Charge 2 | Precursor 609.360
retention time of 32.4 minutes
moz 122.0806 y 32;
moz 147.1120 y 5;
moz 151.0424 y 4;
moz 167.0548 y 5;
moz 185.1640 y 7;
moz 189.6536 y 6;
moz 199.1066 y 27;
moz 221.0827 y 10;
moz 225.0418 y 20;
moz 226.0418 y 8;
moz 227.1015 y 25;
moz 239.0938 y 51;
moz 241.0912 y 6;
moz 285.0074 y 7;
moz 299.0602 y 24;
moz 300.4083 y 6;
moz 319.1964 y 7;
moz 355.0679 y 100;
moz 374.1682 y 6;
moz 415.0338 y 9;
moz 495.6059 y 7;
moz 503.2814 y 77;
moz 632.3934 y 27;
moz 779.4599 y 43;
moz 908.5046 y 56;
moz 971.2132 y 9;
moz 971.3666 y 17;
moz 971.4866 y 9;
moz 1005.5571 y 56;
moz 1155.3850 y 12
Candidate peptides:
#1 LVPEFSLLTAK [0.99]
PTMs: none
Chemical formula: C58H96N12O16
Calculated mass: 1216.7067 Da
Protein: Uncharacterized protein (SS50377_14728, V6LN78)
Location: 853-863
Order not shown by the fragments: L1-V2, S6-L8, T9-A10
Ion assignments: y1 at 147.11 | a2 at 185.16 | int. PE-CO at 199.11 | int. PE at 227.10 | y3 at 319.20 | int. PEF at 374.17 | y9^2 at 503.28 | y6 at 632.39 | y7 at 779.46 | y8 at 908.50 | y9 at 1005.56

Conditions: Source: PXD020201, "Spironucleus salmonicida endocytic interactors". The analysed material came from Spironucleus salmonicida. Digest: trypsin. Acquired on Orbitrap Fusion Lumos.